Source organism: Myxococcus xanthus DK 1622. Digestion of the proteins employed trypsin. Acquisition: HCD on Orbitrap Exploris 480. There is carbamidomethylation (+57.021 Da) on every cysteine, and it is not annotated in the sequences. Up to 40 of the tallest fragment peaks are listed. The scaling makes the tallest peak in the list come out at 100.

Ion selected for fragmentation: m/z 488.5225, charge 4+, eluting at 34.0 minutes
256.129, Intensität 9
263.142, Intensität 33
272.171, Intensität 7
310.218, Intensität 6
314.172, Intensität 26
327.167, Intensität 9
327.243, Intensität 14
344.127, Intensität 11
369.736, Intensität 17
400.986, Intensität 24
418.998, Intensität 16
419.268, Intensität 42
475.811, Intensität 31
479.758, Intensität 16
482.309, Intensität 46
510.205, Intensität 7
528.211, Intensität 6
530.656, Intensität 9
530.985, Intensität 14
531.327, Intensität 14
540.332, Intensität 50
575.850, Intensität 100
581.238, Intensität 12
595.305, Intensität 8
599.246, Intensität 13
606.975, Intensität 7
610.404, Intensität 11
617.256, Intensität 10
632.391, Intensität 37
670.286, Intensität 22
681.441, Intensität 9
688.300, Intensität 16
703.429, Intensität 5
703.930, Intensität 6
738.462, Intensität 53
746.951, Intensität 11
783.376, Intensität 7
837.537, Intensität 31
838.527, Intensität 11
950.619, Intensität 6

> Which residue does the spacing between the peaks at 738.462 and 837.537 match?
The distance between the peaks is 99.075, which fits the residue mass of valine (V), 99.068.

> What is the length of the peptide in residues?
Residues: 19.

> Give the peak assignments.
internal PSA (256.13), y2 (272.17), internal LAE (314.17), internal PSAA (327.17), b3-H2O (344.13), y7 2+ (369.74), y8 2+ (419.27), y9 2+ (475.81), y4 (482.31), b5-H2O (528.21), y16 3+ (530.66), y16 3+ isotope (530.99), y10-H2O 2+ (531.33), y10 2+ (540.33), y11 2+ (575.85), b6-H2O (599.25), y5 (610.40), b6 (617.26), y12 2+ (632.39), b7-H2O (670.29), y6 (681.44), b7 (688.30), y14 2+ (703.43), y14 2+ isotope (703.93), y7 (738.46), y15 2+ (746.95), b8-H2O (783.38), y8 (837.54), y9 (950.62)

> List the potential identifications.
EMTPSAALAEIVGAKPLPR (near certain, 99%)

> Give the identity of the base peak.
That's y11 2+ at m/z 575.850, in other words the last 11 residues (AEIVGAKPLPR), charge 2+.

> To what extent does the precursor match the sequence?
The m/z calculates to 488.5225, so the error is 0.0 ppm.

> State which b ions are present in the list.
b6 and b7.